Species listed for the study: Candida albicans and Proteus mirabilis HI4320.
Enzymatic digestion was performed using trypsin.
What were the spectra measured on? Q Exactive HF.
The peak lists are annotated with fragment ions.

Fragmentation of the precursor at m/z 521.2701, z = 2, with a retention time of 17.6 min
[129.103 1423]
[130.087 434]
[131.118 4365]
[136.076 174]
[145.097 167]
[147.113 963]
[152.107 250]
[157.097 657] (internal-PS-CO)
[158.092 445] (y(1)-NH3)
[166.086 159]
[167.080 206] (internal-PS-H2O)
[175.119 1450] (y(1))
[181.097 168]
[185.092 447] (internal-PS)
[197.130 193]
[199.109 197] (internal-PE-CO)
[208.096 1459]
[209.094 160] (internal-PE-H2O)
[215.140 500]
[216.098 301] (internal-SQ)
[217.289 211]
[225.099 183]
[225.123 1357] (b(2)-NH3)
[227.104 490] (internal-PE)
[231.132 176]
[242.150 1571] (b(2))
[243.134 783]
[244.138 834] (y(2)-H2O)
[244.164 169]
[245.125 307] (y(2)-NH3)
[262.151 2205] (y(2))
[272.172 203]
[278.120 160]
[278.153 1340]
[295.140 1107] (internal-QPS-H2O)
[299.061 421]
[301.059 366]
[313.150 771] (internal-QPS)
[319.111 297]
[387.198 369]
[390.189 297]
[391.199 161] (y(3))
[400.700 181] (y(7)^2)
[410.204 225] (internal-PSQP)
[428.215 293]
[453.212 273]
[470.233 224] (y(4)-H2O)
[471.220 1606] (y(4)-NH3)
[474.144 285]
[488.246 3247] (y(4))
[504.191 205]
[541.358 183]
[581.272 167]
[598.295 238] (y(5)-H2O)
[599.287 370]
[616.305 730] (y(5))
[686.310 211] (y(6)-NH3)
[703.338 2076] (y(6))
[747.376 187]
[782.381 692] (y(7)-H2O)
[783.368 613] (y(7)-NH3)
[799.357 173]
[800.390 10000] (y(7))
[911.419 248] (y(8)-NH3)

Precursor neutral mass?
Result 1040.526 Da; calc: (m/z − 1.00728) × 2.

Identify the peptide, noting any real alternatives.
1) LQPSQPESR 99%

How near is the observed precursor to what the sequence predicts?
The calculated m/z comes out at 521.2698, for an error of +0.6 ppm.